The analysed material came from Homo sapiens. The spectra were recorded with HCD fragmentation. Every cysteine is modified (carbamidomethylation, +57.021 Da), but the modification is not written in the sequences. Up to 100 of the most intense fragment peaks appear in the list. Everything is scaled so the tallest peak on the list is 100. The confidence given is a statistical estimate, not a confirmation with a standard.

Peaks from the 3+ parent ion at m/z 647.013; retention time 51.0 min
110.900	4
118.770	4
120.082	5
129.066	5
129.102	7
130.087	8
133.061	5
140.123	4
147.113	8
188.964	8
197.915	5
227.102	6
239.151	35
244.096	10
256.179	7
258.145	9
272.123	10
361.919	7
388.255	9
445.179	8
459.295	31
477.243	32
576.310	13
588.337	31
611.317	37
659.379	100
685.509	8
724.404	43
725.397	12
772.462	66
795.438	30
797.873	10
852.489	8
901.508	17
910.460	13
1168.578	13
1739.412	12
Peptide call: VRPEEIADQELAEALQK (near certain, 99%)
PTMs: none
Calculated mass: 1938.0058 Da
Bonds covered: 12 of 16
Organism: Homo sapiens
Measured neutral mass: 1938.017 Da
Residues whose order the peaks leave open: V1-R2, P3-E5, L15-Q16
Annotation:
  129.102 y1-18
  130.087 y1-17
  147.113 y1
  227.102 internal PE
  239.151 b2-17
  244.096 internal DQ
  256.179 b2
  258.145 y2-17
  272.123 internal AEA
  388.255 y3
  459.295 y4
  588.337 y5
  611.317 b5
  659.379 y6
  724.404 b6
  772.462 y7
  795.438 b7
  901.508 y8
  910.460 b8